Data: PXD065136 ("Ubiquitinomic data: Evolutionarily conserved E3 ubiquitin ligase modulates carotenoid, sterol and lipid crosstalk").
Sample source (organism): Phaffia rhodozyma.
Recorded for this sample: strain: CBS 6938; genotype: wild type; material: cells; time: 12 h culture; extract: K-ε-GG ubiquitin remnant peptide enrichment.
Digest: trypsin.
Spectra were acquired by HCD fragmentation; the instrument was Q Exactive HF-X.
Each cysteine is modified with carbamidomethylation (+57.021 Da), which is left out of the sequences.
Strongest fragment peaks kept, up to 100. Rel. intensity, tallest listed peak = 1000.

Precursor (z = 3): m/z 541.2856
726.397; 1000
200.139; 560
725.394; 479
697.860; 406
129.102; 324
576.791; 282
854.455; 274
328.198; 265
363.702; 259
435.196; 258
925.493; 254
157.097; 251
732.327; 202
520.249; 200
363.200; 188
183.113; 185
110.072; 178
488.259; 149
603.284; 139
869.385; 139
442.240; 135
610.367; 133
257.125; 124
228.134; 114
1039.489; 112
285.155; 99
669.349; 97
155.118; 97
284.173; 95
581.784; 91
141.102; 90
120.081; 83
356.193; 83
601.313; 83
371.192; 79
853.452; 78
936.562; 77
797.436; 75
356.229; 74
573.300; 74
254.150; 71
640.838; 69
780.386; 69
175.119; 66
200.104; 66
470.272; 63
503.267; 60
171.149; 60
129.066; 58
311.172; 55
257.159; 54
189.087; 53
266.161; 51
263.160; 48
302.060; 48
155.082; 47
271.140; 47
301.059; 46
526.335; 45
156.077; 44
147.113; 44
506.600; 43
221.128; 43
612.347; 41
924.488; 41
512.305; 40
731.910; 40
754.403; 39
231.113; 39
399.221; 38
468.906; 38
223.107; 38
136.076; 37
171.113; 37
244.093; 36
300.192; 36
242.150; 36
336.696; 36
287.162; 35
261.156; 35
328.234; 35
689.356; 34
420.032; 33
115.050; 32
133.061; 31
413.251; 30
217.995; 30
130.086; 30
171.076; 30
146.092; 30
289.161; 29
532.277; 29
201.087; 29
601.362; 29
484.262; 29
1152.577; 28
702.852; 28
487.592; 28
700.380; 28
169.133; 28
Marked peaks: imm. H 110.072, y1 175.119, a2 200.139, b2 228.134, y2 289.161, internal-K(gg)LG 413.251, y7(2+) 435.196, b3 470.272, y4 488.259, y12(3+) 503.267, y9(2+) 520.249, internal-IK(gg)LG 526.335, y10(2+) 576.791, y5 603.284, y11(2+) 697.860, y6 732.327, y12(2+) 754.403, y7 869.385, y9 1039.489, y10 1152.577
What it could be:
1) NIK(gg)LGIHEDAQNR (99%)
Mods: a diglycine remnant of ubiquitin on K3 | Chemical formula: C67H112N24O23 | Calculated monoisotopic mass: 1620.8332 Da | Error: +1.1 ppm | Share of listed intensity explained: 30% | Backbone bonds with an ion: 10 of 12 | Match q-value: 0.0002 | Protein: Heat shock protein 90 (A0A0F7SUB3) | Protein's organism: Phaffia rhodozyma | Neutral mass: 1620.835 Da | Residues whose order the peaks leave open: G5-I6, A10-Q11